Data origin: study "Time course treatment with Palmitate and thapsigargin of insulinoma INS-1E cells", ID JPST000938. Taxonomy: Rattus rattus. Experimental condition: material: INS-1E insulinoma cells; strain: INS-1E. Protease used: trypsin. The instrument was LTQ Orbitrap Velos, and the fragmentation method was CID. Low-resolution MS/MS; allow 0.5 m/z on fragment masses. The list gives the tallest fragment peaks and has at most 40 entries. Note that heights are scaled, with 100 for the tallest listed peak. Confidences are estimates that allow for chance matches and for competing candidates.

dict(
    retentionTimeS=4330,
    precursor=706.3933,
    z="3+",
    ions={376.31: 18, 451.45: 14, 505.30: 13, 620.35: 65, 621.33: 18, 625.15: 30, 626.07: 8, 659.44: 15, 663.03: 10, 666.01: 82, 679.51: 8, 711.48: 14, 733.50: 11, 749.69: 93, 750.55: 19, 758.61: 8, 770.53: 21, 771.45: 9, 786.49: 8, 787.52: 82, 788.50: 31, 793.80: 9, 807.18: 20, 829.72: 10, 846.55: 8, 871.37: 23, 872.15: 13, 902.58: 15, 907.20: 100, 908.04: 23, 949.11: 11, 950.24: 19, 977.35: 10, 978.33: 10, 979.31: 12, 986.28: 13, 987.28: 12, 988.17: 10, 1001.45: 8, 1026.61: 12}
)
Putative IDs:
* [iTRAQ8plex]-AEDLLNRVDQGAATALR (prob. 99%)
Mods: an iTRAQ 8-plex tag on the N-terminus | Formula: C82[13C]7H153N28[15N]O30 | Error: +1.8 ppm | Share of listed intensity explained: 54% | From protein: Golgin subfamily A member 5 (Golga5, Q3ZU82) | Neutral mass: 2116.158 Da | Residues the ladder does not order: N6-R7, T14-R17
Labelled peaks: y7 = 659.44; y8 = 787.52; y9 = 902.58; y10 = 1001.45; y14^2 = 749.69; y15^2 = 807.18; b1 = 376.31; b2 = 505.30; b3 = 620.35; b4 = 733.50; b5 = 846.55; b9^2 = 666.01; b11^2 = 758.61; b13^2 = 829.72; b3+i = 621.33; y8+i = 788.50